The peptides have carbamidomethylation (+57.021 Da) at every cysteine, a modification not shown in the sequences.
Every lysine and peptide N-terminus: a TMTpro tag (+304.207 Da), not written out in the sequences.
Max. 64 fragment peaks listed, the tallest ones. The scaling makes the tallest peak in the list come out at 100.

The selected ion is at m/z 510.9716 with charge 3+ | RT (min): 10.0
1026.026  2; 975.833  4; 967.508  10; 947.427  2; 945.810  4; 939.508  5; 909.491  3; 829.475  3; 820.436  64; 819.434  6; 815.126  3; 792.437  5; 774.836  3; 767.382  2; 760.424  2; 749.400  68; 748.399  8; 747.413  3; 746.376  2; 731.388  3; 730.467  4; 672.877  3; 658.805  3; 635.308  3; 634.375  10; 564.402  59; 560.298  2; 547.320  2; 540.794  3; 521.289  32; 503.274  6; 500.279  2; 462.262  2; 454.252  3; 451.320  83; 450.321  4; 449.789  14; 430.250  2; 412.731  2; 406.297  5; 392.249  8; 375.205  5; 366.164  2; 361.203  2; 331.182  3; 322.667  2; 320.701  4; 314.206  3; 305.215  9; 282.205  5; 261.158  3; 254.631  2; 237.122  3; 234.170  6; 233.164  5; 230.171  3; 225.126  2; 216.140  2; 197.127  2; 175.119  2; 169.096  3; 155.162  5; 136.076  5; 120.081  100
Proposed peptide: SELDAFLK (99%)
PTMs: only the fixed ones; Formula: C58[13C]14H117N11[15N]4O20; Intensity explained: 74%; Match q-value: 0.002; Protein match: Proteasome activator complex subunit 1 (PSME1, Q06323); Protein positions: 38-45; Species: Homo sapiens; Neutral mass: 1529.893 Da; Specificity: one end was not made by the enzyme; Order taken from the database: none
Peak identities:
120.081 → Imm-F
233.164 → FL-28 internal
261.158 → FL internal
305.215 → whole tag
392.249 → b1
451.320 → y1
503.274 → b2-18
521.289 → b2
564.402 → y2
634.375 → b3
731.388 → b4-18
749.400 → b4
792.437 → a5
820.436 → b5
939.508 → a6
967.508 → b6

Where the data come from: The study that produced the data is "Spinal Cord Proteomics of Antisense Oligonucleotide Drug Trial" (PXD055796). Taxon: Homo sapiens. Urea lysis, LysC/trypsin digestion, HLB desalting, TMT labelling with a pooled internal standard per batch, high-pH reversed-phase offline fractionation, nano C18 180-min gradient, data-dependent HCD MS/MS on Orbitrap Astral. Recorded for this sample: run type: fraction series; material: spinal cord tissue; extract: high-pH reversed-phase peptide fraction; fraction: 86. Peptides were produced with trypsin as the protease. Acquired on Orbitrap Astral with HCD.